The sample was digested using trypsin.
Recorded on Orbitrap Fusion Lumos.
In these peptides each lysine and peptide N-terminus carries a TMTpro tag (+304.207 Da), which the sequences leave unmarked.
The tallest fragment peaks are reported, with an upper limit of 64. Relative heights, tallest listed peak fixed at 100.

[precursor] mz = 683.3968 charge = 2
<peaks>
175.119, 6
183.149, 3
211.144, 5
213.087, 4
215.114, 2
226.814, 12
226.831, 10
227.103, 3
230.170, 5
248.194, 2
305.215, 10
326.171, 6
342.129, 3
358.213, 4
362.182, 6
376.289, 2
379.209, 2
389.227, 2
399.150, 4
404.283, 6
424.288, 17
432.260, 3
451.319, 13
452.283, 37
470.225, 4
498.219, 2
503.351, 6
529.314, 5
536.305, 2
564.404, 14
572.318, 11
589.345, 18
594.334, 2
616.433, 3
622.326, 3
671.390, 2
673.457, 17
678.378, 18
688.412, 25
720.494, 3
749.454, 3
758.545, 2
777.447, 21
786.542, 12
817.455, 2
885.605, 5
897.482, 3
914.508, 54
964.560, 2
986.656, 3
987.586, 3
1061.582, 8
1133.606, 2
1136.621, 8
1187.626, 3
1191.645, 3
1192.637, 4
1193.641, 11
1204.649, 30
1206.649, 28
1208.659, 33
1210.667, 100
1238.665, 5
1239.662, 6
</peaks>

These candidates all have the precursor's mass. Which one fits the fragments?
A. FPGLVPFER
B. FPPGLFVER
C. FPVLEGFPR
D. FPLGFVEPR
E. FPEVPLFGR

E, sequence FPEVPLFGR. b and y ions matched: 4 for A, 4 for B, 4 for C, 4 for D and 10 for E.

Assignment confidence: confident
Peak assignments:
y_1	175.119
y_3	379.209
y_5	589.345
y_6	688.412
y_7	817.455
y_8	914.508
b_1	452.283
b_3	678.378
b_4	777.447
b_6	987.586
y_2-NH3	215.114
y_3-NH3	362.182
y_5-NH3	572.318
y_6-NH3	671.390
y_8-NH3	897.482
a_1	424.288
a_4	749.454
PEV internal	326.171
PLF internal	358.213
PEVPL internal	536.305
tag ion	305.215
Probably mixed in: VVLGLVTPDEGVIK/3 at m/z 683.09, with y_1 451.319, b_2 503.351, y_2 564.404, b_3 616.433, b_4 673.457, y_4 720.494, b_5 786.542, b_6 885.605, y_6 964.560, b_7 986.656